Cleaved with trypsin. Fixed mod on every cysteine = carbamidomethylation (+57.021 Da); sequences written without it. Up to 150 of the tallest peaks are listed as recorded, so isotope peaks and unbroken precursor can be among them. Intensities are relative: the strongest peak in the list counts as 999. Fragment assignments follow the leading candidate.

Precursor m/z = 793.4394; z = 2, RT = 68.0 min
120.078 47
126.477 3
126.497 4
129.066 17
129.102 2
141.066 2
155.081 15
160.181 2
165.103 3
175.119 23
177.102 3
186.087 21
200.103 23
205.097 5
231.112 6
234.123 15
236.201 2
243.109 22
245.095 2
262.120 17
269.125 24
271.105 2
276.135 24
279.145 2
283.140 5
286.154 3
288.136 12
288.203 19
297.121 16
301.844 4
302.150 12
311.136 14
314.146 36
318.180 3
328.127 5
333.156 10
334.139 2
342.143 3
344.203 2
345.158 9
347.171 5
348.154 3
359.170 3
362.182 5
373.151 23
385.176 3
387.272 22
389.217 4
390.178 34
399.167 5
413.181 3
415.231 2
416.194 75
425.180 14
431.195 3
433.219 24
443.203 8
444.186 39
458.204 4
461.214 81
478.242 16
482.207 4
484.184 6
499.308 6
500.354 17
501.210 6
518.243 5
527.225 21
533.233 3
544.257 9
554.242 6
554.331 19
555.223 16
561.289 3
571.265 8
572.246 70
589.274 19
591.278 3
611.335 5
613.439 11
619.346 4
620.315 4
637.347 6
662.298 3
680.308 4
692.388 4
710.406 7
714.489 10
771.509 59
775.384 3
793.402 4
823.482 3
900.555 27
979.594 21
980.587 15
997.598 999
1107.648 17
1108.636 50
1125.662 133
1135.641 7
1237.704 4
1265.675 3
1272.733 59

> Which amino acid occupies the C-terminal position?
Arginine, symbol R.

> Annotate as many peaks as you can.
175.119 -> y1, 288.203 -> y2, 387.272 -> y3, 500.354 -> y4, 613.439 -> y5, 714.489 -> y6, 771.509 -> y7, 900.555 -> y8, 997.598 -> y9, 499.308 -> y9(2+), 1125.662 -> y10, 1272.733 -> y11, 129.066 -> b2, 200.103 -> b3, 314.146 -> b4, 461.214 -> b5, 589.274 -> b6, 979.594 -> y9-18, 1107.648 -> y10-18, 1108.636 -> y10-17, 554.331 -> y10-18(2+), 297.121 -> b4-17, 443.203 -> b5-18, 444.186 -> b5-17, 571.265 -> b6-18, 572.246 -> b6-17, 286.154 -> a4, 433.219 -> a5, 186.087 -> internal AN, 234.123 -> internal NF-28, 243.109 -> internal GAN, 262.120 -> internal NF, 276.135 -> internal FQ, 333.156 -> internal ANF, 390.178 -> internal NFQ

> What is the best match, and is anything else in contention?
AGANFQPEGTLLVLR
Probability: 99%

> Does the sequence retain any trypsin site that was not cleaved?
None.